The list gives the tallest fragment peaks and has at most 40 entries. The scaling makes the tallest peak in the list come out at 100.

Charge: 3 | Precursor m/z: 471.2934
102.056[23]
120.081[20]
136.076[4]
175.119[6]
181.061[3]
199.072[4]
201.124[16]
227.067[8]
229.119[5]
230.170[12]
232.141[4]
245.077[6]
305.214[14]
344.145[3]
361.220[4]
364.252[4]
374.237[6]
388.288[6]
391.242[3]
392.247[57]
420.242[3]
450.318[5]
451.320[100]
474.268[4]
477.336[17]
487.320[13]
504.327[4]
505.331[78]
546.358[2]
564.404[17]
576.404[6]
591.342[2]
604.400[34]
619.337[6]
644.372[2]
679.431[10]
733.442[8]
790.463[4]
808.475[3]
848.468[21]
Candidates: {"[TMTpro]-SIVEDLK[TMTpro]": "99%"}
Calculated mass: 1410.8579 Da; Error: +0.3 ppm; Bonds covered: 6 of 6; Protein match: Small ribosomal subunit protein RACK1z (RACK1A, O24456); Protein positions: 267-273; Stretches of unproven order: none
Peak assignments: 102.06 [imm(E)], 201.12 [internal VE-CO], 227.07 [internal ED-H2O], 229.12 [internal VE], 245.08 [internal ED], 305.21 [tag ion], 344.15 [internal VED], 364.25 [a1+], 392.25 [b1+], 451.32 [y1+], 477.34 [a2+], 487.32 [b2-H2O+], 505.33 [b2+], 564.40 [y2+], 576.40 [a3+], 604.40 [b3+], 679.43 [y3+], 733.44 [b4+], 790.46 [y4-H2O+], 808.48 [y4+], 848.47 [b5+]

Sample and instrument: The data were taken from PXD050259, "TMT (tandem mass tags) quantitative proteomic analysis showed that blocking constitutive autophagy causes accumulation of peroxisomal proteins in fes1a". Sampled organism(s): Arabidopsis thaliana. The protein sample was treated with trypsin for digestion. The measurements used Q Exactive HF as the mass spectrometer and HCD for fragmentation.